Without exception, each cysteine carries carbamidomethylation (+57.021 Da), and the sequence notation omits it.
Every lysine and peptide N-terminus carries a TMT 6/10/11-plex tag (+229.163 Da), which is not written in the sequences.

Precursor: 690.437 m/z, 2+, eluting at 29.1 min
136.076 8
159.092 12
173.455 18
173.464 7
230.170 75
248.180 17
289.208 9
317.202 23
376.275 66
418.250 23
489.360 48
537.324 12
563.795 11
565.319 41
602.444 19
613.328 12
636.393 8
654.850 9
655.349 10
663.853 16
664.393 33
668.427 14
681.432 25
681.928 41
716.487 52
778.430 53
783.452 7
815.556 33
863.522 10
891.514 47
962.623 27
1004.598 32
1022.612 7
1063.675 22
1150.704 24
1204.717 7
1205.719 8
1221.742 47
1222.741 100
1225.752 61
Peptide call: STFVNILK (0.99)
Mods: only the fixed ones
Calculated monoisotopic mass: 1378.8590 Da
Matched intensity: 64%
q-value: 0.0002
Organism: Homo sapiens
Order not fixed by the main ion series: none
Fragment matches:
y1+: 376.275
y2+: 489.360
y3+: 602.444
y4+: 716.487
y5+: 815.556
y6+: 962.623
y7+: 1063.675
b1+: 317.202
b2+: 418.250
b3+: 565.319
b4+: 664.393
b5+: 778.430
b6+: 891.514
b7+: 1004.598
a1+: 289.208
a3+: 537.324
a4+: 636.393
a6+: 863.522
precursor-H2O++: 681.432
precursor-NH3++: 681.928
tag ion: 230.170

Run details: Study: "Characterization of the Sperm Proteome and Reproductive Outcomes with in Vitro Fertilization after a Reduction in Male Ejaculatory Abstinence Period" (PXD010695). Taxon: Homo sapiens. Sample details: material: sperm from semen; clinical group: normal. Peptides were produced with trypsin as the protease. These are HCD spectra acquired on Orbitrap Fusion.